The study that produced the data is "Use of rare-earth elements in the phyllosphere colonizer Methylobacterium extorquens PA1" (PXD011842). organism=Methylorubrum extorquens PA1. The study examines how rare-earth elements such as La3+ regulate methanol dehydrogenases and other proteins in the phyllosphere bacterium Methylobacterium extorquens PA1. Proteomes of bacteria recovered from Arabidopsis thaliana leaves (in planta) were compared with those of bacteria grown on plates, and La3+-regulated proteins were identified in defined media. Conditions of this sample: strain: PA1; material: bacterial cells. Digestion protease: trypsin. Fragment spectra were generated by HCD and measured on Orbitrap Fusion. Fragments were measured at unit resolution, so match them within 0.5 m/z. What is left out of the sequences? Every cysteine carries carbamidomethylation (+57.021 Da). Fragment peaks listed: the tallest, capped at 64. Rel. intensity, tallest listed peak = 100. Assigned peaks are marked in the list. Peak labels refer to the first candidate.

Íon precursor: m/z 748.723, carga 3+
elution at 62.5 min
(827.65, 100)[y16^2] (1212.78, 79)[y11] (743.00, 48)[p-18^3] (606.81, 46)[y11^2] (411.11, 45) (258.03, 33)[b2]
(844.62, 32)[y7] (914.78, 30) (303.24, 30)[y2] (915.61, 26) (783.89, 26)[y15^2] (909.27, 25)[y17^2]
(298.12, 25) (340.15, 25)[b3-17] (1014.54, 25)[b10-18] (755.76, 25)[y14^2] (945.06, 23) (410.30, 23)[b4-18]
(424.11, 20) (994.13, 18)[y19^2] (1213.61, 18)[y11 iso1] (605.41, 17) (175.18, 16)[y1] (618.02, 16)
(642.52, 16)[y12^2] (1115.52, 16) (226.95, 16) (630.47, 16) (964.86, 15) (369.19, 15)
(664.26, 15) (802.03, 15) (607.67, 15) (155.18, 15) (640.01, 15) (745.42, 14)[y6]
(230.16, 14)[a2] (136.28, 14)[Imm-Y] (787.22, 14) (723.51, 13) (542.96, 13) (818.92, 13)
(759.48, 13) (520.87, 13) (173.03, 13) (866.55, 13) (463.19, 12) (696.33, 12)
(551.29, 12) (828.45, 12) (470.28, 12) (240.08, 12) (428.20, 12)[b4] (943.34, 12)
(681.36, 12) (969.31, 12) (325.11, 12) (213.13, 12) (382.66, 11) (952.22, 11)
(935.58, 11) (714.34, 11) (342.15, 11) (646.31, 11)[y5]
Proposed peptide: QEVAYSGPEAPGTIVVDIDKR
Probability: 99%
Modifications: none | Cleavages seen: 12 of 20 | Precursor neutral mass: 2243.147 Da